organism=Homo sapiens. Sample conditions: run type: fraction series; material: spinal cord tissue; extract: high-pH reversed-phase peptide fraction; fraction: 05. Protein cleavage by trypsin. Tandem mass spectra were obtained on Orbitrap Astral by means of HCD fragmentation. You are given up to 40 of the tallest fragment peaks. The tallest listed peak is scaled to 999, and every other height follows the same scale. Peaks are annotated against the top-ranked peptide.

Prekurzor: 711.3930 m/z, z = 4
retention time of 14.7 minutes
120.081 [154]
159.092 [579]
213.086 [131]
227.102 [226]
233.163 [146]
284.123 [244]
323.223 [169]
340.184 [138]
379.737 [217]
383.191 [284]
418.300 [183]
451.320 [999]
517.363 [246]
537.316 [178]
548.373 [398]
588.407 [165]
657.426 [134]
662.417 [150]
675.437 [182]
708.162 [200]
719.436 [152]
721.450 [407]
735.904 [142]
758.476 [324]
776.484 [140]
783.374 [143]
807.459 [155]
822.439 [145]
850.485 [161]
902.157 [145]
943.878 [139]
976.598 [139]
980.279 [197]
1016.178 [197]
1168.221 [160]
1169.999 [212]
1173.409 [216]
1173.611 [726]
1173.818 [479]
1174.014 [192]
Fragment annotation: immonium F = 120.081 | immonium W = 159.092 | int(PEL) = 340.184 | b_1 = 418.300 | y_1 = 451.320 | b_2 = 517.363 | b_3 = 588.407 | b_4-H2O = 657.426 | b_4 = 675.437 | y_4 = 721.450 | b_5-H2O = 758.476 | b_5 = 776.484 | b_7 = 976.598
Best candidate: (+304.21)-IVASTLSNPELFEEWTGNVK(+304.21)
Posterior probability: 0.90
Also possible: none in contention
Modifications: a TMTpro tag on the N-terminus and a TMTpro tag on K20; Explained intensity: 39%; Backbone bonds with an ion: 8 of 19; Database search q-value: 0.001; From protein: Aspartate aminotransferase, cytoplasmic (GOT1, P17174); Observed mass: 2841.543 Da; Residues whose order the peaks leave open: L6-S7, N8-T16, G17-V19